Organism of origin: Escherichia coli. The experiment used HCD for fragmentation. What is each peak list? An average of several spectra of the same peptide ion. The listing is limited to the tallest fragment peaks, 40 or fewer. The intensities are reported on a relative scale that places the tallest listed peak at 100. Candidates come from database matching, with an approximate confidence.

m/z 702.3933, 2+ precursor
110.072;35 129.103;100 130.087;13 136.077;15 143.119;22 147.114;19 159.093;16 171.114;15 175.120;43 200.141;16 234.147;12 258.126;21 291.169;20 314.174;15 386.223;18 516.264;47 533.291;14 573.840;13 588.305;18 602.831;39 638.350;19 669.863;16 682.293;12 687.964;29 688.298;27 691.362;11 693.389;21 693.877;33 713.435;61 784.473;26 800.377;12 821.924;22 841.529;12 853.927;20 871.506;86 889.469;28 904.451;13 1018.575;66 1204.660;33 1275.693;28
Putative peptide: KAWFSAPIKAER
ID confidence: near certain
Mods: none
Monoisotopic mass: 1402.7721 Da
Backbone bonds with an ion: 7 of 11
Protein match: Lipopolysaccharide heptosyltransferase 1 (waaC, P24173)
Protein positions: 64-75
Explained peaks: 159.093 immonium W, 175.120 y1, 200.141 b2, 258.126 int(AW), 386.223 b3, 516.264 b4-17, 533.291 b4, 602.831 y10^2+, 638.350 y11^2+, 691.362 b6, 693.389 precursor-18^2+, 713.435 y6, 784.473 y7, 871.506 y8, 1018.575 y9, 1204.660 y10, 1275.693 y11